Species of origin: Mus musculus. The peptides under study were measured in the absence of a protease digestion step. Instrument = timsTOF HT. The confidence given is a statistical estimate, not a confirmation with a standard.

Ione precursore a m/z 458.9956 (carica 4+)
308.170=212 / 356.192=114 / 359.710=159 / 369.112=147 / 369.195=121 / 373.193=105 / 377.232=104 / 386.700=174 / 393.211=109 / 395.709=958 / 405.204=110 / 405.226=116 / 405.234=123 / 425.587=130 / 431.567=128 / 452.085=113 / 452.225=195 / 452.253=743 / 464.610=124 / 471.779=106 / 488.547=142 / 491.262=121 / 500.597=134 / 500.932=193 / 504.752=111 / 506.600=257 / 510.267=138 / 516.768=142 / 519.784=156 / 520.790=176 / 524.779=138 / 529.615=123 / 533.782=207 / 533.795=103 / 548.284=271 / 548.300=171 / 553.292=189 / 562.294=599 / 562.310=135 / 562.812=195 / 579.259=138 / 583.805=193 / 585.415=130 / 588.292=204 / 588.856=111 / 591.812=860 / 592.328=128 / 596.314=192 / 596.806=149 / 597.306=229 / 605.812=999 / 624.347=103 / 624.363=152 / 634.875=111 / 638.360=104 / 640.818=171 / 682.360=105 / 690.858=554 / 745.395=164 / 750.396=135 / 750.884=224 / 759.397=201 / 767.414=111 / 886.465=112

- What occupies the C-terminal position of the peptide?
  S = serine.

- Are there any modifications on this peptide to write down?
  No.

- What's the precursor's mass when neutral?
  The expression (m/z − 1.00728) × 4 evaluates to 1831.953 Da.

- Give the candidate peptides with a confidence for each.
  1. QHRRPDLYGSLGHPLS, near certain, 99%

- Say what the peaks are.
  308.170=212 unassigned / 356.192=114 b8+++ / 359.710=159 unassigned / 369.112=147 unassigned / 369.195=121 unassigned / 373.193=105 unassigned / 377.232=104 unassigned / 386.700=174 b6-H2O++ / 393.211=109 unassigned / 395.709=958 b6++ / 405.204=110 b3-NH3+ / 405.226=116 int. LGHP / 405.234=123 unassigned / 425.587=130 unassigned / 431.567=128 unassigned / 452.085=113 unassigned / 452.225=195 unassigned / 452.253=743 b7++ / 464.610=124 unassigned / 471.779=106 unassigned / 488.547=142 unassigned / 491.262=121 unassigned / 500.597=134 unassigned / 500.932=193 unassigned / 504.752=111 unassigned / 506.600=257 b13+++ / 510.267=138 y5+ / 516.768=142 unassigned / 519.784=156 unassigned / 520.790=176 unassigned / 524.779=138 b8-H2O++ / 529.615=123 unassigned / 533.782=207 b8++ / 533.795=103 unassigned / 548.284=271 unassigned / 548.300=171 unassigned / 553.292=189 b9-H2O++ / 562.294=599 b9++ / 562.310=135 unassigned / 562.812=195 unassigned / 579.259=138 unassigned / 583.805=193 unassigned / 585.415=130 unassigned / 588.292=204 unassigned / 588.856=111 unassigned / 591.812=860 unassigned / 592.328=128 unassigned / 596.314=192 unassigned / 596.806=149 b10-H2O++ / 597.306=229 b10-NH3++ / 605.812=999 b10++ / 624.347=103 unassigned / 624.363=152 unassigned / 634.875=111 unassigned / 638.360=104 unassigned / 640.818=171 unassigned / 682.360=105 b12-NH3++ / 690.858=554 b12++ / 745.395=164 unassigned / 750.396=135 b13-H2O++ / 750.884=224 b13-NH3++ / 759.397=201 b13++ / 767.414=111 y8+ / 886.465=112 b7-NH3+

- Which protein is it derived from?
  Deaminated glutathione amidase (Nit1, Q8VDK1), residues 308 to 323.

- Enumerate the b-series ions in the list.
  b6, b7, b8, b9, b10, b12 and b13.

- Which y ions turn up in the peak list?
  y5 and y8.

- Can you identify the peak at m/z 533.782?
  At m/z 533.782: b8++, corresponding to the first 8 residues (QHRRPDLY), charge 2+.